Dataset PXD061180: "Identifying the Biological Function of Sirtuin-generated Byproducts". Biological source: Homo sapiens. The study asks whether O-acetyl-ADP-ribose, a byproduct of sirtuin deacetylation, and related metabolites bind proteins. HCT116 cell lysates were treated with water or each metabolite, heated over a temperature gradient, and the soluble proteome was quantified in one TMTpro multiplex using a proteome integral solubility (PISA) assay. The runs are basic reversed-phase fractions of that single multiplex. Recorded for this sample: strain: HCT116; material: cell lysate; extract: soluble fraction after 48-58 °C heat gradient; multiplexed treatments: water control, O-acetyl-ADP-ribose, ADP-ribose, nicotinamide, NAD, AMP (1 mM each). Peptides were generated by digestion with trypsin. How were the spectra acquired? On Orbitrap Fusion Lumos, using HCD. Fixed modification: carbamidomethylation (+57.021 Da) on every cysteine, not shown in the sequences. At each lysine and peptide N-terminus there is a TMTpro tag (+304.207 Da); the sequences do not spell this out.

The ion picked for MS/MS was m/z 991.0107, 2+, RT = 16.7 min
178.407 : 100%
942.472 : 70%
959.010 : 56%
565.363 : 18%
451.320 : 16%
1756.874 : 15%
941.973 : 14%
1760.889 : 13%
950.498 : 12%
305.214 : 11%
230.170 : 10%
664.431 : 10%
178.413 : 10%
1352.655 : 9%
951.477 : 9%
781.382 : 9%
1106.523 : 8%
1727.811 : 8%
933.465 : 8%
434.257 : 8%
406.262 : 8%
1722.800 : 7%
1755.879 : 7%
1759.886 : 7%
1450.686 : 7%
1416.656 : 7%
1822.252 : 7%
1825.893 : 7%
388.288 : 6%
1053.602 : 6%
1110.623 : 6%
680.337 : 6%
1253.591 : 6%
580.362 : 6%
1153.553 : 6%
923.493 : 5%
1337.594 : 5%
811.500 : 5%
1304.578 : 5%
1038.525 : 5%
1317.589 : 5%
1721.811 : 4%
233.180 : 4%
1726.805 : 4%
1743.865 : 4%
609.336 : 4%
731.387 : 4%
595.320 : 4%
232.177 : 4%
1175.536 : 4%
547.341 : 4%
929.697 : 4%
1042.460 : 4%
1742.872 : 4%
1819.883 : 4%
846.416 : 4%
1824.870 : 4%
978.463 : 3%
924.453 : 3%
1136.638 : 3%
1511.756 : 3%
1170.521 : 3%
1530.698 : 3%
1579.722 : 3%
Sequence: TCNTM(ox)NQFVNK
Certainty: 0.99
Other possibilities: none
Formula: C71[13C]14H139N19[15N]4O26S2; Theoretical neutral mass: 1980.0054 Da; Share of listed intensity explained: 32%; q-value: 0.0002; Protein: COP9 signalosome complex subunit 6 (COPS6, Q7L5N1); Stretches of unproven order: C2-N3
Peak assignments:
178.407 : 100% <?>
942.472 : 70% <?>
959.010 : 56% <precursor-CH4SO++>
565.363 : 18% <y2>
451.320 : 16% <y1>
1756.874 : 15% <?>
941.973 : 14% <?>
1760.889 : 13% <?>
950.498 : 12% <?>
305.214 : 11% <cleaved tag>
230.170 : 10% <?>
664.431 : 10% <y3>
178.413 : 10% <?>
1352.655 : 9% <b9-CH4SO>
951.477 : 9% <?>
781.382 : 9% <b4>
1106.523 : 8% <b7-CH4SO>
1727.811 : 8% <?>
933.465 : 8% <?>
434.257 : 8% <?>
406.262 : 8% <b1>
1722.800 : 7% <?>
1755.879 : 7% <?>
1759.886 : 7% <?>
1450.686 : 7% <?>
1416.656 : 7% <b9>
1822.252 : 7% <?>
1825.893 : 7% <?>
388.288 : 6% <?>
1053.602 : 6% <y6>
1110.623 : 6% <?>
680.337 : 6% <b3>
1253.591 : 6% <b8-CH4SO>
580.362 : 6% <?>
1153.553 : 6% <?>
923.493 : 5% <?>
1337.594 : 5% <?>
811.500 : 5% <y4>
1304.578 : 5% <?>
1038.525 : 5% <?>
1317.589 : 5% <b8>
1721.811 : 4% <?>
233.180 : 4% <?>
1726.805 : 4% <?>
1743.865 : 4% <?>
609.336 : 4% <?>
731.387 : 4% <?>
595.320 : 4% <?>
232.177 : 4% <?>
1175.536 : 4% <?>
547.341 : 4% <?>
929.697 : 4% <?>
1042.460 : 4% <b6>
1742.872 : 4% <?>
1819.883 : 4% <?>
846.416 : 4% <?>
1824.870 : 4% <?>
978.463 : 3% <b6-CH4SO>
924.453 : 3% <?>
1136.638 : 3% <y7-CH4SO>
1511.756 : 3% <y10-CH4SO>
1170.521 : 3% <b7>
1530.698 : 3% <b10>
1579.722 : 3% <?>